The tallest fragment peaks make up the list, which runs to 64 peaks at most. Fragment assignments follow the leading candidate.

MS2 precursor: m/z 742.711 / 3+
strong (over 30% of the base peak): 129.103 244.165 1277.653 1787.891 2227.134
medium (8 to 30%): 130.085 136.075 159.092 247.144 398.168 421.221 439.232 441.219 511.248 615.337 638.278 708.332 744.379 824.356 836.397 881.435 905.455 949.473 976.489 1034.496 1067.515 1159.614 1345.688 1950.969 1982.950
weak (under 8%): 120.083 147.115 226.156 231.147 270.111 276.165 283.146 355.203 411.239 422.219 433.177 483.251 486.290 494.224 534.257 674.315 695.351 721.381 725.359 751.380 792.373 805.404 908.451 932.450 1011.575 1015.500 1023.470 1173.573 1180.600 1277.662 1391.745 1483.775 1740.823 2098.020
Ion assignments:
mz,ion
120.083,imm F
129.103,y(1)-H2O
130.085,y(1)-NH3
136.075,imm Y
147.115,y(1)
159.092,imm W
226.156,y(2)-H2O
244.165,y(2)
276.165,b(2)
355.203,y(3)-H2O
398.168,internal-PGDQ
411.239,a(3)
421.221,b(3)-H2O
439.232,b(3)
441.219,y(7)^2
486.290,y(4)
511.248,internal-PGDQL
534.257,y(8)^2
615.337,y(5)
708.332,b(6)
744.379,y(6)
751.380,y(12)-NH3^2
836.397,b(7)
881.435,y(7)
932.450,b(8)-NH3
949.473,b(8)
1067.515,y(8)
1159.614,b(10)
1180.600,y(9)
1277.653,y(10)
1345.688,b(11)
1740.823,b(14)
1787.891,y(15)
1950.969,y(16)
1982.950,b(16)
2098.020,y(17)
What it could be:
1) KFYPGDQLPLWHEELEPK (prob. 99%)
Theoretical neutral mass: 2225.1157 Da
Intensity explained: 76%
Bonds covered: 14 of 17
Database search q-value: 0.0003
Stretches of unproven order: P4-D6, L15-E16

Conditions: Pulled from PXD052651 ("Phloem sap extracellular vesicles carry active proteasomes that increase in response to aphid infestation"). Taxon: Cucumis melo var. momordica. Experimental condition: material: phloem sap extracellular vesicles. The protease here was trypsin. Mass spectrometer used: TripleTOF 5600.